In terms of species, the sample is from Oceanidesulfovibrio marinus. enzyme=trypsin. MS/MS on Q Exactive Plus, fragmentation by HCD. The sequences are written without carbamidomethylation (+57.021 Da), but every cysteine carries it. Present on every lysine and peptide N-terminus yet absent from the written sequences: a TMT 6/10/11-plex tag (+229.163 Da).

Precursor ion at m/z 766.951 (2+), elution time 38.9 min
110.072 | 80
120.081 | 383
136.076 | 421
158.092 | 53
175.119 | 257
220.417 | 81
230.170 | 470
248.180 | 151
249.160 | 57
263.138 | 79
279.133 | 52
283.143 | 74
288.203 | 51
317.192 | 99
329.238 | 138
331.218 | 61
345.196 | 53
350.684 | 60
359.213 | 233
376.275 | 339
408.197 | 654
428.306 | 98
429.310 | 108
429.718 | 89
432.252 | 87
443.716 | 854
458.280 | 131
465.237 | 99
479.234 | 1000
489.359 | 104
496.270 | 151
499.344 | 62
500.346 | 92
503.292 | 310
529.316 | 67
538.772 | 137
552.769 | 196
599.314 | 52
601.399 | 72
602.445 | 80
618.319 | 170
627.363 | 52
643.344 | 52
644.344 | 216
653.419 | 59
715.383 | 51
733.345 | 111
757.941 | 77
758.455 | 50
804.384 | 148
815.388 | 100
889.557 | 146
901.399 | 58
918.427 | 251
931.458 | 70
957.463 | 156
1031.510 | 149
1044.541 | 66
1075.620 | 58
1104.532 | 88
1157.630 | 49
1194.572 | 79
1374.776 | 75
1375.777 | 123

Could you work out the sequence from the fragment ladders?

The precursor at m/z 766.951 with charge 2+ has a neutral mass of 1531.887 Da.

Start at 19.018 (water plus a proton) and follow the y series from the C-terminus:
y1 376.275: +357.257 = K(+229.16)
y2 489.359: +113.084 = L/I
y3 602.445: +113.086 = L/I
y 889.557: +287.112 = a mass that would fit T + W
y 1075.620: +186.063 = a mass that would fit W, or A + D, or E + G
Intact peptide (MH+) less the final y ion: 457.27 = a mass that would fit D + L/I, or E + V, or M + P, after taking off the terminal +229.16

Reading from the N-terminal end, the b series starts at a proton (1.007):
b1 359.213: +358.206 = E with the terminal +229.16
b2 458.280: +99.067 = V
b3 529.316: +71.036 = A
b4 644.344: +115.028 = D
b5 715.383: +71.039 = A
b7 931.458: +216.075 = a mass that would fit D + T, or E + S
b8 1044.541: +113.083 = L/I
b9 1157.630: +113.089 = L/I
Whole peptide (MH+, less water) minus the last b ion: 357.25 = K(+229.16)

Putting the steps together: EVADA(216.075 Da)LLK. This is not a full sequence. L stands for leucine or isoleucine, which have the same mass.

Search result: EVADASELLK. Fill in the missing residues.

The gap of 216.075 is SE, calculated 216.075.
Its calculated mass is 1531.886 Da, and the precursor gives 1531.887.

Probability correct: 0.99
Fragment annotation: 376.275 y1, 489.359 y2, 602.445 y3, 889.557 y6, 1075.620 y8, 359.213 b1, 458.280 b2, 529.316 b3, 644.344 b4, 715.383 b5, 931.458 b7, 1044.541 b8, 1157.630 b9, 331.218 a1, 757.941 precursor-H2O 2+, 230.170 tag ion